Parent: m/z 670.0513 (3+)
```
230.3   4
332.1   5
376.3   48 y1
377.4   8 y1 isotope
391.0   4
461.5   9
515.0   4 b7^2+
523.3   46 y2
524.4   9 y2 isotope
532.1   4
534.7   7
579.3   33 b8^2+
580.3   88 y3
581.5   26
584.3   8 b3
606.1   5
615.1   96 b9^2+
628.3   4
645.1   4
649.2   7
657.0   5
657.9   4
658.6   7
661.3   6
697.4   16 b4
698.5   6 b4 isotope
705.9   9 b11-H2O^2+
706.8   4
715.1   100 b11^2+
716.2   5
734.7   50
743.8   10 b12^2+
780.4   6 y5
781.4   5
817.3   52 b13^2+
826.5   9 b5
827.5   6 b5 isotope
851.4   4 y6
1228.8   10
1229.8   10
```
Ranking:
- [TMT6plex]-QLLIESDEAISGFK[TMT6plex], probability 99%
Matched intensity: 75%
Bonds covered: 9 of 13
Source protein: NADH:flavin oxidoreductase (PAPYR_2387, A0ABQ8UQ89)
Residues: 76-89
Organism: Paratrimastix pyriformis
Neutral mass: 2007.132 Da
Residues whose order the peaks leave open: Q1-L3, S6-D7, I10-S11

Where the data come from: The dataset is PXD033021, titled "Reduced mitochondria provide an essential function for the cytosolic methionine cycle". Taxonomy: Paratrimastix pyriformis. Conditions of this sample: material: cells; tmt channels: differential centrifugation subcellular fractions (LOPIT). Protease for the digest: trypsin. Fragmentation: CID; instrument: Orbitrap Fusion. Fragment tolerance: 0.5 m/z.